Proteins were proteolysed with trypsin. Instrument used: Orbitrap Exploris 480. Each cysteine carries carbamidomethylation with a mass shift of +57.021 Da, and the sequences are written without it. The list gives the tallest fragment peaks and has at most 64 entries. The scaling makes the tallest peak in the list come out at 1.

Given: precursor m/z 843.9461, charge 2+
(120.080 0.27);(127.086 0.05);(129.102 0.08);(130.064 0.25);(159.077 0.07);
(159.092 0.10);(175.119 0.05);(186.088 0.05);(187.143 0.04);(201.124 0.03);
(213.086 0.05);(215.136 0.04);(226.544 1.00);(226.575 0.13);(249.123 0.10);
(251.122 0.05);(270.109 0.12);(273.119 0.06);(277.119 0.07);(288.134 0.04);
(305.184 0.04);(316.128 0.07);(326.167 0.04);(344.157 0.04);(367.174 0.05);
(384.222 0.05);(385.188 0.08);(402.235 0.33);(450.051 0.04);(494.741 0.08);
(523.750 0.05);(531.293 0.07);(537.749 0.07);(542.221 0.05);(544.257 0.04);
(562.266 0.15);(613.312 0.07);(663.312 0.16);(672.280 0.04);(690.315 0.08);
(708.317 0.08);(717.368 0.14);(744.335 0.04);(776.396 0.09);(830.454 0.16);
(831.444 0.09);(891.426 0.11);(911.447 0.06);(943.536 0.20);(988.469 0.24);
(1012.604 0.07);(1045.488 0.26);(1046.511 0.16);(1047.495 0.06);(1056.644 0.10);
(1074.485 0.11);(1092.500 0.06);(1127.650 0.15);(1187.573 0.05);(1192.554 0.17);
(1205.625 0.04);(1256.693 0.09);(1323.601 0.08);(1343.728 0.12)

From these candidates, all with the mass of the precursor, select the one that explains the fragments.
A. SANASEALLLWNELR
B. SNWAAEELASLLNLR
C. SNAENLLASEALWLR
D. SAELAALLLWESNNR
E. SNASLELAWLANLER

The peptide is SANASEALLLWNELR (A). Count of matched b and y ions: 11 for A, 1 for B, 2 for C, 2 for D and 3 for E.

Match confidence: 99%
Fragment annotation: {"175.12": "y1", "531.29": "y4", "717.37": "y5", "830.45": "y6", "943.54": "y7", "1127.65": "y9", "1256.69": "y10", "1343.73": "y11", "159.08": "b2", "273.12": "b3", "344.16": "b4", "542.22": "b6-H2O", "159.09": "imm. W"}
Probably mixed in: EFSDKTPWTIMFGPDLTCPGTK, charge 3, m/z 843.40; its peaks: b2 277.12, y3 305.18, y4 402.24, y5 562.27, y6 663.31, b6 708.32, y7 776.40, y8 891.43, b9 1092.50, y12 1323.60